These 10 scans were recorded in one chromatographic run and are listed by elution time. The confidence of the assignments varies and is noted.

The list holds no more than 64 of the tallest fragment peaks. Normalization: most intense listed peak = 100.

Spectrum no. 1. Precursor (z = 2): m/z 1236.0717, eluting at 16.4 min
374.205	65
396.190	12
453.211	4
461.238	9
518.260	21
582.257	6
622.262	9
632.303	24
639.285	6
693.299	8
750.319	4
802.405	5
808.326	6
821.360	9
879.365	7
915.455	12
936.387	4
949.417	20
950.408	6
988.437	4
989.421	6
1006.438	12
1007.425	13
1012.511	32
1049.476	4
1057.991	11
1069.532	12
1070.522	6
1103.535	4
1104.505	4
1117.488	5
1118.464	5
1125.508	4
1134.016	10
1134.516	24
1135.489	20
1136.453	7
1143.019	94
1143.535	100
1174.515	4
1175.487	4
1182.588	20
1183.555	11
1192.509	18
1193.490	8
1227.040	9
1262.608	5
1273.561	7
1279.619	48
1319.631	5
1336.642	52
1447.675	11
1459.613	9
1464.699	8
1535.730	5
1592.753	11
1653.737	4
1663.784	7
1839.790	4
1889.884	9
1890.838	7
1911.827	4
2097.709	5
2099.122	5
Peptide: GEP(+15.99)GP(+15.99)QGH(+15.99)AGAQGPP(+15.99)GPP(+15.99)GINGSP(+15.99)GGK
How sure: about even, 40%
Other contenders: something else [about even, 60%]
Precursor neutral mass: 2470.129 Da
Ion assignments:
374.205	65	y4
396.190	12	internal QGPP(+15.99)
453.211	4	unassigned
461.238	9	y5
518.260	21	y6
582.257	6	unassigned
622.262	9	internal P(+15.99)GP(+15.99)QGH(+15.99)
632.303	24	y7
639.285	6	unassigned
693.299	8	b15-NH3++
750.319	4	unassigned
802.405	5	y9
808.326	6	b8
821.360	9	unassigned
879.365	7	b9
915.455	12	y10
936.387	4	b10
949.417	20	unassigned
950.408	6	unassigned
988.437	4	unassigned
989.421	6	b11-H2O
1006.438	12	unassigned
1007.425	13	b11
1012.511	32	y11
1049.476	4	b23++
1057.991	11	y23++
1069.532	12	y12
1070.522	6	unassigned
1103.535	4	unassigned
1104.505	4	unassigned
1117.488	5	b12-H2O
1118.464	5	b12-NH3
1125.508	4	b25-H2O++
1134.016	10	y25-H2O++
1134.516	24	b25++
1135.489	20	b12
1136.453	7	unassigned
1143.019	94	y25++
1143.535	100	unassigned
1174.515	4	unassigned
1175.487	4	b13-NH3
1182.588	20	y13
1183.555	11	unassigned
1192.509	18	b13
1193.490	8	unassigned
1227.040	9	p-H2O++
1262.608	5	y14-NH3
1273.561	7	unassigned
1279.619	48	y14
1319.631	5	y15-NH3
1336.642	52	y15
1447.675	11	y16-NH3
1459.613	9	b16
1464.699	8	y16
1535.730	5	y17
1592.753	11	y18
1653.737	4	unassigned
1663.784	7	y19
1839.790	4	b20
1889.884	9	unassigned
1890.838	7	unassigned
1911.827	4	unassigned
2097.709	5	unassigned
2099.122	5	unassigned

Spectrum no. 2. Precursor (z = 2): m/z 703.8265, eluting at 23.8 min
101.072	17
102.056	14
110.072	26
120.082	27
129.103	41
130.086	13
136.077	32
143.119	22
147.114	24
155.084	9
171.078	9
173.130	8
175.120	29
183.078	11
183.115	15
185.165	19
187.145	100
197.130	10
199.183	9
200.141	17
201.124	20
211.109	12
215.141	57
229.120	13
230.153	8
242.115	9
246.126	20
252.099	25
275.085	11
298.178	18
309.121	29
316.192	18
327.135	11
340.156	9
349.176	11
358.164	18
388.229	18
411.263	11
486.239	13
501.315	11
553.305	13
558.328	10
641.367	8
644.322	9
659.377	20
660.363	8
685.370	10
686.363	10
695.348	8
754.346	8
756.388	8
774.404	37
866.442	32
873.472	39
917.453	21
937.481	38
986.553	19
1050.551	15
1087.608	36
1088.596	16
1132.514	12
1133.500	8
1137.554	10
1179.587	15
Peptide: (+27.99)-GPSGYGFNLHSDK
How sure: highly likely, 85%
Other contenders: something else [less likely, 15%]
Mass error: +8.7 ppm
Precursor neutral mass: 1405.638 Da
Order taken from the database: G1-P2, G6-L9, S11-D12
Ion assignments:
101.072	17	unassigned
102.056	14	unassigned
110.072	26	immonium H
120.082	27	immonium F
129.103	41	y1-H2O
130.086	13	y1-NH3
136.077	32	immonium Y
143.119	22	unassigned
147.114	24	y1
155.084	9	a2
171.078	9	unassigned
173.130	8	unassigned
175.120	29	unassigned
183.078	11	b2
183.115	15	unassigned
185.165	19	unassigned
187.145	100	unassigned
197.130	10	unassigned
199.183	9	unassigned
200.141	17	unassigned
201.124	20	unassigned
211.109	12	unassigned
215.141	57	unassigned
229.120	13	unassigned
230.153	8	unassigned
242.115	9	a3
246.126	20	unassigned
252.099	25	b3-H2O
275.085	11	unassigned
298.178	18	unassigned
309.121	29	b4-H2O
316.192	18	unassigned
327.135	11	b4
340.156	9	unassigned
349.176	11	y3
358.164	18	unassigned
388.229	18	unassigned
411.263	11	unassigned
486.239	13	y4
501.315	11	unassigned
553.305	13	unassigned
558.328	10	unassigned
641.367	8	unassigned
644.322	9	unassigned
659.377	20	unassigned
660.363	8	unassigned
685.370	10	unassigned
686.363	10	unassigned
695.348	8	y6-H2O
754.346	8	unassigned
756.388	8	unassigned
774.404	37	unassigned
866.442	32	unassigned
873.472	39	unassigned
917.453	21	y8
937.481	38	unassigned
986.553	19	unassigned
1050.551	15	unassigned
1087.608	36	unassigned
1088.596	16	unassigned
1132.514	12	unassigned
1133.500	8	unassigned
1137.554	10	y10
1179.587	15	unassigned

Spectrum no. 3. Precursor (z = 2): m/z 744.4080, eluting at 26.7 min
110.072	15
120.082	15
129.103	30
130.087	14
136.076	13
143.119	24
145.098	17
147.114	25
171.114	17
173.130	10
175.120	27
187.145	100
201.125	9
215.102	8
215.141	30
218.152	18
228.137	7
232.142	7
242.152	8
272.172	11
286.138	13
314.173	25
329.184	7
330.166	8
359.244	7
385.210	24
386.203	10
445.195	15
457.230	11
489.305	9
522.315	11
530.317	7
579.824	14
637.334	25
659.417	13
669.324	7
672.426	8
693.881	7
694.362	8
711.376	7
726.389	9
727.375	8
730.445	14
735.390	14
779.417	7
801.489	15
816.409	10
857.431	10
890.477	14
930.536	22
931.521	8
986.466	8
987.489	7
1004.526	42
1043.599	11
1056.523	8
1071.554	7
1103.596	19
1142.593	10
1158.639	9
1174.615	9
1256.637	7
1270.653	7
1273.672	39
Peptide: TIDDLEEK(+14.02)LAQAK
How sure: more likely than not, 65%
Other contenders: TIDDLEE(+14.02)KLAQAK [less likely, 25%]
Precursor neutral mass: 1486.801 Da
Ion assignments (best match):
110.072	15	unassigned
120.082	15	unassigned
129.103	30	y1-H2O
130.087	14	y1-NH3
136.076	13	unassigned
143.119	24	unassigned
145.098	17	unassigned
147.114	25	y1
171.114	17	unassigned
173.130	10	unassigned
175.120	27	unassigned
187.145	100	a2
201.125	9	y2-NH3
215.102	8	unassigned
215.141	30	b2
218.152	18	y2
228.137	7	unassigned
232.142	7	unassigned
242.152	8	unassigned
272.172	11	unassigned
286.138	13	unassigned
314.173	25	unassigned
329.184	7	y3-NH3
330.166	8	b3
359.244	7	unassigned
385.210	24	unassigned
386.203	10	unassigned
445.195	15	b4
457.230	11	internal IDDL
489.305	9	unassigned
522.315	11	y9++
530.317	7	unassigned
579.824	14	y10++
637.334	25	y11++
659.417	13	unassigned
669.324	7	b6-H2O
672.426	8	unassigned
693.881	7	y12++
694.362	8	unassigned
711.376	7	unassigned
726.389	9	unassigned
727.375	8	unassigned
730.445	14	unassigned
735.390	14	p-H2O++
779.417	7	unassigned
801.489	15	y7
816.409	10	unassigned
857.431	10	unassigned
890.477	14	unassigned
930.536	22	y8
931.521	8	unassigned
986.466	8	unassigned
987.489	7	unassigned
1004.526	42	unassigned
1043.599	11	y9
1056.523	8	unassigned
1071.554	7	b9
1103.596	19	unassigned
1142.593	10	b10
1158.639	9	y10
1174.615	9	unassigned
1256.637	7	y11-NH3
1270.653	7	b11
1273.672	39	y11

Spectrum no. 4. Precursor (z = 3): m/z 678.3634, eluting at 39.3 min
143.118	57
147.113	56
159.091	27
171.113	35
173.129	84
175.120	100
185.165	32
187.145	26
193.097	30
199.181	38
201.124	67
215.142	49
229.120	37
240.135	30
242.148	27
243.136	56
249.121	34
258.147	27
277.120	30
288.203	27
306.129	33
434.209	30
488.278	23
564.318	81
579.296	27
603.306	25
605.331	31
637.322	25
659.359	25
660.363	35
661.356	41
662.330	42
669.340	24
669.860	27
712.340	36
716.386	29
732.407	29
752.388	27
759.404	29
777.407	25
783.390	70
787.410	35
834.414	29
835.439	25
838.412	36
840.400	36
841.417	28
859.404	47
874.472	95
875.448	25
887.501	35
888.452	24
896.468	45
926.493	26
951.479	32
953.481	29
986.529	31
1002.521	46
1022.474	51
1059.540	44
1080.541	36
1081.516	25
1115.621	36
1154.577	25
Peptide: LDMSARLELQSALDAEIR picked at isotope +2
How sure: almost certain, 99%
Precursor neutral mass: 2032.068 Da (M+2 peak)
Order taken from the database: L1-D2, M3-L7, S11-A12, A15-E16
Ion assignments:
143.118	57	unassigned
147.113	56	unassigned
159.091	27	unassigned
171.113	35	unassigned
173.129	84	unassigned
175.120	100	y1
185.165	32	unassigned
187.145	26	unassigned
193.097	30	unassigned
199.181	38	unassigned
201.124	67	a2
215.142	49	unassigned
229.120	37	b2
240.135	30	unassigned
242.148	27	unassigned
243.136	56	unassigned
249.121	34	unassigned
258.147	27	unassigned
277.120	30	unassigned
288.203	27	y2
306.129	33	unassigned
434.209	30	unassigned
488.278	23	y4
564.318	81	unassigned
579.296	27	b10++
603.306	25	y5
605.331	31	unassigned
637.322	25	unassigned
659.359	25	unassigned
660.363	35	unassigned
661.356	41	unassigned
662.330	42	unassigned
669.340	24	unassigned
669.860	27	unassigned
712.340	36	unassigned
716.386	29	y6
732.407	29	unassigned
752.388	27	unassigned
759.404	29	unassigned
777.407	25	unassigned
783.390	70	unassigned
787.410	35	b7
834.414	29	unassigned
835.439	25	unassigned
838.412	36	unassigned
840.400	36	unassigned
841.417	28	unassigned
859.404	47	unassigned
874.472	95	y8
875.448	25	unassigned
887.501	35	unassigned
888.452	24	unassigned
896.468	45	unassigned
926.493	26	unassigned
951.479	32	unassigned
953.481	29	unassigned
986.529	31	unassigned
1002.521	46	y9
1022.474	51	unassigned
1059.540	44	unassigned
1080.541	36	unassigned
1081.516	25	unassigned
1115.621	36	y10
1154.577	25	unassigned

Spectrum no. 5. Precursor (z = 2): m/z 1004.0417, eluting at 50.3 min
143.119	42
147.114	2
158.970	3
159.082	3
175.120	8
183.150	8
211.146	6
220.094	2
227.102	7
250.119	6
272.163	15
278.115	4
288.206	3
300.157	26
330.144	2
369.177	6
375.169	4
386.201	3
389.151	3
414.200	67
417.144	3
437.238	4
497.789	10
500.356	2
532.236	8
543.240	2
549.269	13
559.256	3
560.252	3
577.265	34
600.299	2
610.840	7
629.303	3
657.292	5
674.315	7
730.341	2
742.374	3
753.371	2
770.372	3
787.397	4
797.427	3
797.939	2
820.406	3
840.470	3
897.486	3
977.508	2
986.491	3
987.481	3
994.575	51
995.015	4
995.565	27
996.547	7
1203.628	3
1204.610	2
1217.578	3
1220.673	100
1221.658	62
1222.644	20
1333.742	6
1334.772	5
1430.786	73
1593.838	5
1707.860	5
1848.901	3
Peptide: (+57.02)-LENYPIPEPGPNEVLLR
How sure: about even, 55%
Other contenders: LE(+57.02)NYPIPEPGPNEVLLR [less likely, 20%]; something else [less likely, 25%]
Precursor neutral mass: 2006.069 Da
Ion assignments (best match):
143.119	42	a1
147.114	2	unassigned
158.970	3	unassigned
159.082	3	unassigned
175.120	8	y1
183.150	8	internal PI-CO
211.146	6	internal PI
220.094	2	unassigned
227.102	7	internal PE
250.119	6	internal NY-CO
272.163	15	a2
278.115	4	internal NY
288.206	3	y2
300.157	26	b2
330.144	2	unassigned
369.177	6	unassigned
375.169	4	internal NYP
386.201	3	a3
389.151	3	unassigned
414.200	67	b3
417.144	3	unassigned
437.238	4	internal PIPE
497.789	10	y9++
500.356	2	y4
532.236	8	unassigned
543.240	2	unassigned
549.269	13	a4
559.256	3	b4-H2O
560.252	3	unassigned
577.265	34	b4
600.299	2	unassigned
610.840	7	y11++
629.303	3	unassigned
657.292	5	b5-NH3
674.315	7	b5
730.341	2	unassigned
742.374	3	unassigned
753.371	2	unassigned
770.372	3	b6-NH3
787.397	4	b6
797.427	3	y14++
797.939	2	unassigned
820.406	3	unassigned
840.470	3	unassigned
897.486	3	unassigned
977.508	2	unassigned
986.491	3	unassigned
987.481	3	unassigned
994.575	51	y9
995.015	4	p-H2O++
995.565	27	unassigned
996.547	7	unassigned
1203.628	3	y11-NH3
1204.610	2	unassigned
1217.578	3	unassigned
1220.673	100	y11
1221.658	62	unassigned
1222.644	20	unassigned
1333.742	6	y12
1334.772	5	unassigned
1430.786	73	y13
1593.838	5	y14
1707.860	5	unassigned
1848.901	3	unassigned

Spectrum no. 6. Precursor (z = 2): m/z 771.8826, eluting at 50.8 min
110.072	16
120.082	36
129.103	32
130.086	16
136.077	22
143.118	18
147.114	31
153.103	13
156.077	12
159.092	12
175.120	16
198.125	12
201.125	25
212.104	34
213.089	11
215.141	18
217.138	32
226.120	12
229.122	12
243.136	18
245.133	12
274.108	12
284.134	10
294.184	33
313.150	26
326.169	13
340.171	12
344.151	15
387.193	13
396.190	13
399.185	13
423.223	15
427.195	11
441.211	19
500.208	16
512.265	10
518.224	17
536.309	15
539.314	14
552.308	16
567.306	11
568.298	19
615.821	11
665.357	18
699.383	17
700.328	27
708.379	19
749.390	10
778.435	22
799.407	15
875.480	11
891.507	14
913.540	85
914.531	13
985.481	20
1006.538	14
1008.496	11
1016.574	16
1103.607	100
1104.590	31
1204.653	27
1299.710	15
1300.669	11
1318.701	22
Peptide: LEDSLWVSLTDQH
How sure: highly likely, 90%
Mass error: +9.4 ppm
Precursor neutral mass: 1541.751 Da
Order taken from the database: L1-E2, D3-L5, S8-L9, T10-D11
Ion assignments:
110.072	16	immonium H
120.082	36	unassigned
129.103	32	unassigned
130.086	16	unassigned
136.077	22	unassigned
143.118	18	unassigned
147.114	31	unassigned
153.103	13	unassigned
156.077	12	y1
159.092	12	immonium W
175.120	16	unassigned
198.125	12	unassigned
201.125	25	unassigned
212.104	34	unassigned
213.089	11	unassigned
215.141	18	a2
217.138	32	unassigned
226.120	12	unassigned
229.122	12	unassigned
243.136	18	b2
245.133	12	unassigned
274.108	12	unassigned
284.134	10	y2
294.184	33	unassigned
313.150	26	unassigned
326.169	13	unassigned
340.171	12	unassigned
344.151	15	unassigned
387.193	13	unassigned
396.190	13	unassigned
399.185	13	unassigned
423.223	15	unassigned
427.195	11	unassigned
441.211	19	unassigned
500.208	16	y4
512.265	10	unassigned
518.224	17	unassigned
536.309	15	unassigned
539.314	14	unassigned
552.308	16	unassigned
567.306	11	unassigned
568.298	19	unassigned
615.821	11	unassigned
665.357	18	unassigned
699.383	17	unassigned
700.328	27	y6
708.379	19	unassigned
749.390	10	unassigned
778.435	22	unassigned
799.407	15	y7
875.480	11	unassigned
891.507	14	unassigned
913.540	85	unassigned
914.531	13	unassigned
985.481	20	y8
1006.538	14	unassigned
1008.496	11	unassigned
1016.574	16	unassigned
1103.607	100	unassigned
1104.590	31	unassigned
1204.653	27	unassigned
1299.710	15	unassigned
1300.669	11	unassigned
1318.701	22	unassigned

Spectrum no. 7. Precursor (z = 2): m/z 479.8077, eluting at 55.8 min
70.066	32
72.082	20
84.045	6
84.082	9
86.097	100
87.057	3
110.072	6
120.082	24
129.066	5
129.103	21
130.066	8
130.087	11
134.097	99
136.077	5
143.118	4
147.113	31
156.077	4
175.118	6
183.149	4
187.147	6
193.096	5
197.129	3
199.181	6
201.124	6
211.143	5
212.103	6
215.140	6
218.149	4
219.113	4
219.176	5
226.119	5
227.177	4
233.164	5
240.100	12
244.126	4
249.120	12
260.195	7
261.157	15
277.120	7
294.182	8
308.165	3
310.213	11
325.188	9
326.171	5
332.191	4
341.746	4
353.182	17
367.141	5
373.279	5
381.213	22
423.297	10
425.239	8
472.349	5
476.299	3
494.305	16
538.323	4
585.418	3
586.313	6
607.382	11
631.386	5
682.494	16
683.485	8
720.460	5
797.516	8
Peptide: no confident match
Precursor neutral mass: 957.601 Da

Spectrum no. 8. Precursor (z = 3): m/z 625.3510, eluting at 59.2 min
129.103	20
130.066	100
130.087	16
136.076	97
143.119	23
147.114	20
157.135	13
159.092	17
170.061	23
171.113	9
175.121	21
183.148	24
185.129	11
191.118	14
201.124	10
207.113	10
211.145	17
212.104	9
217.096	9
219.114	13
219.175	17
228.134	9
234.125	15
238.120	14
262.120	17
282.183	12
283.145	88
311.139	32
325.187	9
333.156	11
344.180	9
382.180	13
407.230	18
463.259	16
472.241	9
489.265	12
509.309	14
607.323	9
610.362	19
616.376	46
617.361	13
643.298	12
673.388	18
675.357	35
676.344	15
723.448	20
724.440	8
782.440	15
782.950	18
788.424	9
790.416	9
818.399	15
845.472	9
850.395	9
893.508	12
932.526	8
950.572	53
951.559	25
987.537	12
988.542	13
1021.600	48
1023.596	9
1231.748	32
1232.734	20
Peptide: FYAFNPLAGGLLTGK(+14.02)YK
How sure: highly likely, 85%
Other contenders: something else [less likely, 15%]
Mass error: +9.3 ppm
Precursor neutral mass: 1873.031 Da
Order taken from the database: F1-Y2, P6-L7, G9-L11, G14-Y16
Ion assignments:
129.103	20	y1-H2O
130.066	100	unassigned
130.087	16	y1-NH3
136.076	97	immonium Y
143.119	23	internal GL-CO
147.114	20	y1
157.135	13	internal LA-CO
159.092	17	unassigned
170.061	23	unassigned
171.113	9	internal GL
175.121	21	unassigned
183.148	24	internal PL-CO
185.129	11	internal LA
191.118	14	internal AF-CO
201.124	10	unassigned
207.113	10	unassigned
211.145	17	internal PL
212.104	9	internal NP
217.096	9	unassigned
219.114	13	internal AF
219.175	17	unassigned
228.134	9	internal GGL
234.125	15	internal FN-CO
238.120	14	unassigned
262.120	17	internal FN
282.183	12	internal PLA
283.145	88	a2
311.139	32	b2
325.187	9	internal NPL
333.156	11	internal AFN
344.180	9	unassigned
382.180	13	b3
407.230	18	unassigned
463.259	16	unassigned
472.241	9	unassigned
489.265	12	unassigned
509.309	14	y4
607.323	9	unassigned
610.362	19	y5
616.376	46	y12++
617.361	13	unassigned
643.298	12	b5
673.388	18	y13++
675.357	35	unassigned
676.344	15	unassigned
723.448	20	y6
724.440	8	unassigned
782.440	15	y15++
782.950	18	unassigned
788.424	9	unassigned
790.416	9	unassigned
818.399	15	unassigned
845.472	9	unassigned
850.395	9	unassigned
893.508	12	unassigned
932.526	8	unassigned
950.572	53	y9
951.559	25	unassigned
987.537	12	unassigned
988.542	13	unassigned
1021.600	48	y10
1023.596	9	unassigned
1231.748	32	y12
1232.734	20	unassigned

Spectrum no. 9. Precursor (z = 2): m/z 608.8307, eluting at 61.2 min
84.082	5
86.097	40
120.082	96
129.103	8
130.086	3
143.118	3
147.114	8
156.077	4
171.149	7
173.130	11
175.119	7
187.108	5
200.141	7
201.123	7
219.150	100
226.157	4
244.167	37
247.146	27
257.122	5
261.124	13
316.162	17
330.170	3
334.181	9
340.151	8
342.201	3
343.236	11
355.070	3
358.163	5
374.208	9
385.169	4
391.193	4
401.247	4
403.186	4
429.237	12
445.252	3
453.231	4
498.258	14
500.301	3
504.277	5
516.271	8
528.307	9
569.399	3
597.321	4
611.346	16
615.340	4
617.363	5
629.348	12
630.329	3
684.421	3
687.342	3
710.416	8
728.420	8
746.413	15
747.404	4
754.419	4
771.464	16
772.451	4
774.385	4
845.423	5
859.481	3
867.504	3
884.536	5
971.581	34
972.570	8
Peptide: (+27.99)-IDTIEIITDR
How sure: about even, 40%
Other contenders: something else [about even, 60%]
Precursor neutral mass: 1215.647 Da
Ion assignments:
84.082	5	unassigned
86.097	40	immonium L/I
120.082	96	unassigned
129.103	8	unassigned
130.086	3	unassigned
143.118	3	unassigned
147.114	8	unassigned
156.077	4	unassigned
171.149	7	unassigned
173.130	11	unassigned
175.119	7	y1
187.108	5	unassigned
200.141	7	unassigned
201.123	7	unassigned
219.150	100	unassigned
226.157	4	unassigned
244.167	37	unassigned
247.146	27	unassigned
257.122	5	unassigned
261.124	13	unassigned
316.162	17	unassigned
330.170	3	a3
334.181	9	unassigned
340.151	8	b3-H2O
342.201	3	unassigned
343.236	11	unassigned
355.070	3	unassigned
358.163	5	b3
374.208	9	unassigned
385.169	4	unassigned
391.193	4	y3
401.247	4	unassigned
403.186	4	unassigned
429.237	12	unassigned
445.252	3	unassigned
453.231	4	b4-H2O
498.258	14	unassigned
500.301	3	unassigned
504.277	5	y4
516.271	8	unassigned
528.307	9	unassigned
569.399	3	unassigned
597.321	4	unassigned
611.346	16	unassigned
615.340	4	unassigned
617.363	5	y5
629.348	12	unassigned
630.329	3	unassigned
684.421	3	unassigned
687.342	3	unassigned
710.416	8	unassigned
728.420	8	unassigned
746.413	15	y6
747.404	4	unassigned
754.419	4	unassigned
771.464	16	unassigned
772.451	4	unassigned
774.385	4	unassigned
845.423	5	unassigned
859.481	3	y7
867.504	3	unassigned
884.536	5	unassigned
971.581	34	unassigned
972.570	8	unassigned

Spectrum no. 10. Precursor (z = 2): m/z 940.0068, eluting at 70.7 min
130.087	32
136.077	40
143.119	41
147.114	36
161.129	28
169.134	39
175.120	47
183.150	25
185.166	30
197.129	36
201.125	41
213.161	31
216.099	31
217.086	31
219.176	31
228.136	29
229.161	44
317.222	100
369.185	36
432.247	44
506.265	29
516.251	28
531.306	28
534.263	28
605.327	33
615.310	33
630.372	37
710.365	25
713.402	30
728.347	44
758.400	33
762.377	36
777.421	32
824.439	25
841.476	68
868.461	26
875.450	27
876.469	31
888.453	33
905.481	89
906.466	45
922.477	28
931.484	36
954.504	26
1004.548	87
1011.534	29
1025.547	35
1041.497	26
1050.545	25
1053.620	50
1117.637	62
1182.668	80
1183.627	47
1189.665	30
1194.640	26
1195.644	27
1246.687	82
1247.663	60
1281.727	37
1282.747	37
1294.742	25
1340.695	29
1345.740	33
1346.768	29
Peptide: unknown
Precursor neutral mass: 1877.999 Da

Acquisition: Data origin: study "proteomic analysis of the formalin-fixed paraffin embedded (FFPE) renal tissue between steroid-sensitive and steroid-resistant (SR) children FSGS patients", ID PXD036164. Sampled organism(s): Homo sapiens. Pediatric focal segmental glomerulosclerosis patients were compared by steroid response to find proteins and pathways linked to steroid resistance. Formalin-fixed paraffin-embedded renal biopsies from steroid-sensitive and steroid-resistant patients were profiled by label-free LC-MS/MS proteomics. Enzymatic digestion was performed using trypsin. The spectra come from Q Exactive HF, and fragmentation was by HCD.